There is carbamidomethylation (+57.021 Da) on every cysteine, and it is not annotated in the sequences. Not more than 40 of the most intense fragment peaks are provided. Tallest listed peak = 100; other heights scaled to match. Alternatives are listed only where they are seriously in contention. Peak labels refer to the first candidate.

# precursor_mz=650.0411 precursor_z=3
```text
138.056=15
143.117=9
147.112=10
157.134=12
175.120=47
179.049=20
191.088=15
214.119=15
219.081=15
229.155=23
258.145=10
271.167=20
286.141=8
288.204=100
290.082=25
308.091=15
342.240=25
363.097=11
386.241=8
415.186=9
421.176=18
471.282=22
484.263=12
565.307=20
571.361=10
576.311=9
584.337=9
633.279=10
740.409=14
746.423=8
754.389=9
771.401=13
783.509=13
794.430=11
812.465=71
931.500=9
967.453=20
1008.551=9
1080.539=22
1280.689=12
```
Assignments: y2 288.204, y8 812.465, y1 175.120, b4 484.263, b7 794.430
Possible peptides:
* RAQQPVNLTKPVAEAGIR (0.90)
Modifications: none; Calculated mass: 1947.1014 Da; Mass error: +0.0 ppm; Share of listed intensity explained: 33%; Bond coverage: 5 of 17; From protein: Cell wall-active antibiotics response LiaF-like C-terminal domain-containing protein (SRIMR7_14180, A0ABY3Z164); Location: 9-26; Organism: Streptomyces rimosus

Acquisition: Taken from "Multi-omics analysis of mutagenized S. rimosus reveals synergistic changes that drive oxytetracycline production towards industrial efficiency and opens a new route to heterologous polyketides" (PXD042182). The sample under study is from Streptomyces rimosus subsp. rimosus. Sample details: material: cells. The sample was digested using trypsin. Instrument used: Q Exactive HF. The peak lists were processed by MaxQuant, which moves fragments of known charge to their 1+ m/z.